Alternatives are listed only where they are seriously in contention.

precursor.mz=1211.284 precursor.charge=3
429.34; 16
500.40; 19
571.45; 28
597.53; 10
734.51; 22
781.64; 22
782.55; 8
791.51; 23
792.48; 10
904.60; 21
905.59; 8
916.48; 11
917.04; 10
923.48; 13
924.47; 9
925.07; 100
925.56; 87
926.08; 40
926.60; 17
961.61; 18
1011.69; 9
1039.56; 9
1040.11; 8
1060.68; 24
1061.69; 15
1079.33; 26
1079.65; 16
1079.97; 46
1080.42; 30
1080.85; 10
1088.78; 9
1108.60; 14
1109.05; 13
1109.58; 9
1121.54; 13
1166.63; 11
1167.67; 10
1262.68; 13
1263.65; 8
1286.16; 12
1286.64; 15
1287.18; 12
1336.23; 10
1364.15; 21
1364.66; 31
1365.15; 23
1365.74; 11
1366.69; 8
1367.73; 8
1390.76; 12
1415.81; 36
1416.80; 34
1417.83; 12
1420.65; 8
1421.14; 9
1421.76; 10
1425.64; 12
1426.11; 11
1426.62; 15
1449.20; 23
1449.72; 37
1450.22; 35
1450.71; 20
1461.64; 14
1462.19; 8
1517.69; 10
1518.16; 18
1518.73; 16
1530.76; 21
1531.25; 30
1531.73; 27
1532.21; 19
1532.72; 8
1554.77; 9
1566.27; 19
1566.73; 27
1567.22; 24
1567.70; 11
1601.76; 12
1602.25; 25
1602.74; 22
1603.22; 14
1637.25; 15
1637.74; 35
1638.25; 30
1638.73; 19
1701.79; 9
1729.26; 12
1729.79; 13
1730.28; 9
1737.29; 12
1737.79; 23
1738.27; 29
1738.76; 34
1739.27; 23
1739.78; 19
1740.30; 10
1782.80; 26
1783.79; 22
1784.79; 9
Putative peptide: [+229.1629]-QAAAYGLGVMAQYGGDNYRPFC[+57.0215]TEALPLLVR with an M+1 precursor (65%); alternatively [+229.1629]-QAAAYGLGVMAQYGGDN[+0.9840]YRPFC[+57.0215]TEALPLLVR (10%); alternatively [+229.1629]-QAAAYGLGVMAQ[+0.9840]YGGDNYRPFC[+57.0215]TEALPLLVR (10%); alternatively anything else (15%)
Observed mass: 3630.830 Da (M+1 peak)
Labelled peaks (first sequence): 429.34: b2 | 500.40: y4 or b3 | 571.45: b4 | 597.53: y5 | 734.51: b5 | 781.64: y7 | 782.55: y7 iso1 | 791.51: b6 | 792.48: b6 iso1 | 904.60: b7 | 905.59: b7 iso1 | 925.07: y15 2+ | 961.61: b8 | 1011.69: y9 | 1039.56: y18 2+ | 1060.68: b9 | 1061.69: b9 iso1 | 1108.60: b19 2+ | 1262.68: b11 | 1263.65: b11 iso1 | 1286.16: y22 2+ | 1364.66: y24 2+ | 1390.76: b12 | 1415.81: y12 | 1416.80: y12 iso1 | 1421.14: y25 2+ | 1425.64: b24 2+ | 1449.72: y26 2+ | 1518.16: b26 2+ | 1531.25: y27 2+ | 1566.27: b27 2+ or y28 2+ | 1601.76: y29 2+ | 1637.74: y30 2+ | 1729.26: b30 2+ | 1782.80: b16 | 1783.79: b16 iso1

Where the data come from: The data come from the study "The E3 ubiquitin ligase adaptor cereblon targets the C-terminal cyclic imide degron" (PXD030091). The study's record names Homo sapiens and Bos taurus. Sample conditions: material: eye lens; extract: tryptic peptides, high-pH reversed-phase fraction; fraction: 4. Protein digestion was performed with trypsin. MS2 spectra: CID, acquired on Orbitrap Fusion Lumos. Expect fragment mass errors of up to 0.5 m/z.